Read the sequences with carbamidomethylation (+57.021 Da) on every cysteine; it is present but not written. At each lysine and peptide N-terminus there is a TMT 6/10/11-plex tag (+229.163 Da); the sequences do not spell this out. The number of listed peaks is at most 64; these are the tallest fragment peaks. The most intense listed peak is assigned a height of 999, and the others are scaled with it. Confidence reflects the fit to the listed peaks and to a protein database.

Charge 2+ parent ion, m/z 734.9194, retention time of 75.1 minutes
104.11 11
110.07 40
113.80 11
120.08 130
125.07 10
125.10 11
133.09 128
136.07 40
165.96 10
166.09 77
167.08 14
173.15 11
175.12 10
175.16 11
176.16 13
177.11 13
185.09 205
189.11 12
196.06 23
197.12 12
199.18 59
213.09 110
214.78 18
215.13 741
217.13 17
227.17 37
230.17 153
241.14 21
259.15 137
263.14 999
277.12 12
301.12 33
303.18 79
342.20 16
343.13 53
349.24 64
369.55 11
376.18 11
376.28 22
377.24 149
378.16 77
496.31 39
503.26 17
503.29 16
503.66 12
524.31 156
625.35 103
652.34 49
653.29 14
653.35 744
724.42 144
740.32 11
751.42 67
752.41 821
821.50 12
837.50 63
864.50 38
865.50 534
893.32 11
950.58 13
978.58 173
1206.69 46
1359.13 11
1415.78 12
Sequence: FFEVILIDPF, 0.99
PTMs: only the fixed ones
Chemical formula: C72[13C]4H110N11[15N]O17
Theoretical neutral mass: 1467.8216 Da
Precursor mass error: +1.8 ppm
Share of listed intensity explained: 73%
Taxon: Homo sapiens
Neutral mass: 1467.824 Da
Peptide ends: one end was not made by the enzyme
Order not fixed by the main ion series: none
Fragment annotation: 120.08 is immonium F | 166.09 is y1 | 185.09 is internal DP-CO | 199.18 is internal IL-CO | 213.09 is internal DP | 227.17 is internal IL | 230.17 is whole tag | 263.14 is y2 | 277.12 is internal FE | 342.20 is internal EVI | 349.24 is a1 | 376.18 is internal FEV | 377.24 is b1 | 378.16 is y3 | 496.31 is a2 | 524.31 is b2 | 625.35 is a3 | 653.35 is b3 | 724.42 is a4 | 752.41 is b4 | 837.50 is a5 | 865.50 is b5 | 950.58 is a6 | 978.58 is b6 | 1206.69 is b8

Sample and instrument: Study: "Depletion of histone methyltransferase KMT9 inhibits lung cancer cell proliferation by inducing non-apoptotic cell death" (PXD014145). Origin (species): Homo sapiens. Sample conditions: strain: A549; material: cells; time: 3 days after transfection; medium: DMEM with 10% fetal calf serum; mixed conditions: siControl and siKMT9alpha knock-down, 4 replicates each. Proteins were subjected to digestion with trypsin. Instrument: Q Exactive (fragmentation by HCD).